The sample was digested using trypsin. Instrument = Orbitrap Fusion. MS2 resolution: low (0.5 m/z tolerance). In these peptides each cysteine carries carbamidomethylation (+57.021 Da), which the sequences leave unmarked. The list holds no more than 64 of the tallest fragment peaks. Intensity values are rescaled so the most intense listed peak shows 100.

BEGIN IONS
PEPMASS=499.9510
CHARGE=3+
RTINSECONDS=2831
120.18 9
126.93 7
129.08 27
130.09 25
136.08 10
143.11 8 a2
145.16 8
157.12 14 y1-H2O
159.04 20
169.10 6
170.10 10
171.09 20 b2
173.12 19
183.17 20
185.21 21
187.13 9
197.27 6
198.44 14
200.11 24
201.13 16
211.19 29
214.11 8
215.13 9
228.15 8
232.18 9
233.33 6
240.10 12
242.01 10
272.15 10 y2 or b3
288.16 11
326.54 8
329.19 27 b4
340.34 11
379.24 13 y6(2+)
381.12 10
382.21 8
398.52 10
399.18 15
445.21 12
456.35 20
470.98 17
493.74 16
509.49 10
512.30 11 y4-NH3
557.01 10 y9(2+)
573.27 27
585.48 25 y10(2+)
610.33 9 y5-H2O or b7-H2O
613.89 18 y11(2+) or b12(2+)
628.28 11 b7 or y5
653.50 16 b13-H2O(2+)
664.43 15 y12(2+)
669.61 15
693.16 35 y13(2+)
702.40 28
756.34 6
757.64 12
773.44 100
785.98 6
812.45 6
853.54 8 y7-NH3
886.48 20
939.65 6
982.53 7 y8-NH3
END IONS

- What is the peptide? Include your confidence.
  IGTGGLELEVTRPR, 99%

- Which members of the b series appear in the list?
  b2 and b4.

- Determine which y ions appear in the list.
  y6, y9, y10, y12 and y13.